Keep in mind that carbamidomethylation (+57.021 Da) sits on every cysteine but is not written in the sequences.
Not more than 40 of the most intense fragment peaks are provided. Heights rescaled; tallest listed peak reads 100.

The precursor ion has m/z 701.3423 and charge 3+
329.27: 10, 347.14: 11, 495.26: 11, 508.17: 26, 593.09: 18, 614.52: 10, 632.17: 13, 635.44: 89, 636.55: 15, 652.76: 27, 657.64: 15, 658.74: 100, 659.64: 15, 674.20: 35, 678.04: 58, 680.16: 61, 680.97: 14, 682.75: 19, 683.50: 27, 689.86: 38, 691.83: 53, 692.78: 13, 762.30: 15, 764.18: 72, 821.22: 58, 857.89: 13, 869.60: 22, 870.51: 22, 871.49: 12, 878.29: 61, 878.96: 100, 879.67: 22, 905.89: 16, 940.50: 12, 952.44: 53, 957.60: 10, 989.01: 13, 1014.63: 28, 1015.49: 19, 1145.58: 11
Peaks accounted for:
y(8): 957.60
y(9): 1014.63
y(11)(2+): 593.09
y(13)(2+): 678.04
y(15)(2+): 764.18
y(16)(2+): 821.22
y(17)(2+): 878.29
y(18)(2+): 952.44
y(18)(3+): 635.44
b(4): 347.14
b(11)(2+): 495.26
b(13): 1145.58
y(8)-17: 940.50
y(17)-18(2+): 869.60
y(9) isotope: 1015.49
Call: AGAM(+15.99)DNGDGIAVGWLGHAVFK (confident)
Elemental formula: C93H140N26O28S
Theoretical neutral mass: 2101.0051 Da
Precursor error: -0.0 ppm
Intensity explained: 43%
Cleavages seen: 9 of 20
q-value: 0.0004

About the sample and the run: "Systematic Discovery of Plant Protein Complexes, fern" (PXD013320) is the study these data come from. Source organism: Ceratopteris richardii. Sample conditions: run type: fraction series; material: frond extract; extract: native extract, size exclusion chromatography. enzyme=trypsin. Analysis was carried out on Orbitrap Fusion. Low-resolution MS/MS; allow 0.5 m/z on fragment masses.